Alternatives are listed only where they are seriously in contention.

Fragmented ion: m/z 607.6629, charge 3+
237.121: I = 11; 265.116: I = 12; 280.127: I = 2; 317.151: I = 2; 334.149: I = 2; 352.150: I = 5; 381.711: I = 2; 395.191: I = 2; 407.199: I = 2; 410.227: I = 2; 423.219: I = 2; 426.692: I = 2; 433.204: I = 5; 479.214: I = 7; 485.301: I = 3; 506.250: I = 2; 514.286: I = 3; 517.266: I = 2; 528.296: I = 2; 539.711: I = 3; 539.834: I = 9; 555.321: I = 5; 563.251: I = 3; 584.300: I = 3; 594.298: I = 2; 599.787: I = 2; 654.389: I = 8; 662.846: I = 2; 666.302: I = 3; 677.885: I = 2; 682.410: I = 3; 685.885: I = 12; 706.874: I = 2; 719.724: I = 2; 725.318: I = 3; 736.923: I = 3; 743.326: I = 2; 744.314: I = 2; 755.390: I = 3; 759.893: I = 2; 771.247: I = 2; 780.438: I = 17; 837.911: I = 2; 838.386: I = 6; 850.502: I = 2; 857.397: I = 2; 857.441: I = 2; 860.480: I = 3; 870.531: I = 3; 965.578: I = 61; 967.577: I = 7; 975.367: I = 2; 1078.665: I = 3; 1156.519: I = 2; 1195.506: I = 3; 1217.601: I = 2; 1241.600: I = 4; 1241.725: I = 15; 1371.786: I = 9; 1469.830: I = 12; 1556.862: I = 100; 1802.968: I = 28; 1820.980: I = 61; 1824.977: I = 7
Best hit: TYSVEYLPK(+86.04)VTGLHK (90%)
Monoisotopic mass: 1819.9720 Da
Mass error: -2.8 ppm
Share of listed intensity explained: 70%
Observed mass: 1819.967 Da
Residues whose order the peaks leave open: P8-K9, T11-K15
Peak assignments: [(237.121, "a2"), (265.116, "b2"), (352.150, "b3"), (433.204, "b4-H2O"), (479.214, "internal YSVE"), (539.834, "y9++"), (555.321, "y5"), (584.300, "b9++"), (654.389, "y6"), (682.410, "internal PK(+86.04)VTGL"), (685.885, "y11++"), (725.318, "b6-H2O"), (743.326, "b6"), (838.386, "b7-H2O"), (850.502, "y7-H2O"), (860.480, "y14++"), (965.578, "y8"), (1078.665, "y9"), (1241.725, "y10"), (1469.830, "y12"), (1556.862, "y13"), (1820.980, "p")]

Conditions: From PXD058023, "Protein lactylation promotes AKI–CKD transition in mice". Species: Mus musculus. Recorded for this sample: material: kidney. Digestion: trypsin. Measured on timsTOF Pro. Fragment peaks have been charge-reduced to 1+ wherever their charge could be determined.